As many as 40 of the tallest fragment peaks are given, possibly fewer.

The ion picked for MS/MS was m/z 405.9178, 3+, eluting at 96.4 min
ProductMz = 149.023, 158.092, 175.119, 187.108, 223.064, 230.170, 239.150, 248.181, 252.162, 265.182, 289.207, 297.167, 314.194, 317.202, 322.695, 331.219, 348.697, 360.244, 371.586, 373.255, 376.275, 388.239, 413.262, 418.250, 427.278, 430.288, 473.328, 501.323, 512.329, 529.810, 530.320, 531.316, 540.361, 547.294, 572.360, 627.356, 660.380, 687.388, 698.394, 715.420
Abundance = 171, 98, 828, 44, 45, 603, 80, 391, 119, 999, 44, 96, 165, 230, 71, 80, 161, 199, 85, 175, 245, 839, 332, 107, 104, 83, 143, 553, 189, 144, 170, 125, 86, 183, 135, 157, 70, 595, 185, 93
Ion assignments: {"y1-NH3": 158.09, "y1": 175.12, "cleaved tag": 230.17, "y4 2+": 265.18, "a1": 289.21, "y2-NH3": 314.19, "b1": 317.20, "y5 2+": 322.70, "y2": 331.22, "a2": 360.24, "b2": 388.24, "y3-NH3": 413.26, "y3": 430.29, "a3": 473.33, "b3": 501.32, "y4-NH3": 512.33, "b4": 572.36, "y5-NH3": 627.36, "b5": 687.39, "y6-NH3": 698.39, "y6": 715.42}
Best candidate: [TMT6plex]-SALADVVRR [confident]
Mods: a TMT 6/10/11-plex tag on the N-terminus | Molecular formula: C49[13C]4H95N16[15N]O15 | Monoisotopic mass: 1214.7298 Da | Mass error: +1.4 ppm | Intensity explained: 72% | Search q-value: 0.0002 | Protein: Echinoderm microtubule-associated protein-like 1 (EML1, O00423) | Residues: 57-65 | Organism: Homo sapiens | Neutral mass: 1214.732 Da

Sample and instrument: Sampled organism(s): Homo sapiens. Sample conditions: material: lung tissue; clinical group: never-smoker lung adenocarcinoma without EGFR or ALK alteration; extract: tryptic peptides, high-pH reversed-phase fraction, global proteome; fraction: 3. Digestion was done with trypsin. Mass spectrometer Q Exactive, fragmentation HCD.